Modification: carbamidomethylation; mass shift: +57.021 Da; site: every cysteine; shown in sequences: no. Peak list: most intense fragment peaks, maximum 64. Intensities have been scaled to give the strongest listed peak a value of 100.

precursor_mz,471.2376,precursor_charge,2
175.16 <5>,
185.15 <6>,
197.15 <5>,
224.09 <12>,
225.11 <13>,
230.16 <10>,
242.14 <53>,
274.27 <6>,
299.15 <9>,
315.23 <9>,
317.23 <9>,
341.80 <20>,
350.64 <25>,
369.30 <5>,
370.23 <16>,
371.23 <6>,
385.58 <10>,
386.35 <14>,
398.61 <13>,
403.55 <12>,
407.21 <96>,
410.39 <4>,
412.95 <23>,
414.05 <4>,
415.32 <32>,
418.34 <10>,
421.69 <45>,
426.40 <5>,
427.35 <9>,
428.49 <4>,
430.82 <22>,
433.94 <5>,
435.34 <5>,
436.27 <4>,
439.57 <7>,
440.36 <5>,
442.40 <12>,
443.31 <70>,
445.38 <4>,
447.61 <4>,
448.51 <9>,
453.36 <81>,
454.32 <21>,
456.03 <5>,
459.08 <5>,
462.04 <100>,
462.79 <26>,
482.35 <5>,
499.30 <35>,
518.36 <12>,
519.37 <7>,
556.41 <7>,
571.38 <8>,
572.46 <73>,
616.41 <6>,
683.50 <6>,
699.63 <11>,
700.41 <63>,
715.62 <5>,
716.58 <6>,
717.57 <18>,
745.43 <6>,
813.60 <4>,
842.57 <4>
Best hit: GAIQEGSNR[Label:13C(6)15N(4)]
Confidence: confident, 99%
PTMs: a heavy SILAC label on R9 | Calculated monoisotopic mass: 940.4602 Da | Protein: Pyruvate flavodoxin ferredoxin oxidoreductase, alpha subunit (porA, A0A0H3K8F3) | Neutral mass: 940.461 Da
Explained peaks: 185.15 is y1, 242.14 is b3, 299.15 is y2, 350.64 is y6²⁺, 369.30 is y3-NH3, 370.23 is b4, 386.35 is y3, 407.21 is y7²⁺, 443.31 is y4, 462.04 is p-H2O²⁺, 482.35 is b5-NH3, 499.30 is b5, 556.41 is b6, 572.46 is y5, 700.41 is y6, 813.60 is y7

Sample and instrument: Biological source: Staphylococcus aureus subsp. aureus str. Newman. Proteolysis: trypsin. Fragmentation by CID. MS2 resolution: low (0.5 m/z tolerance).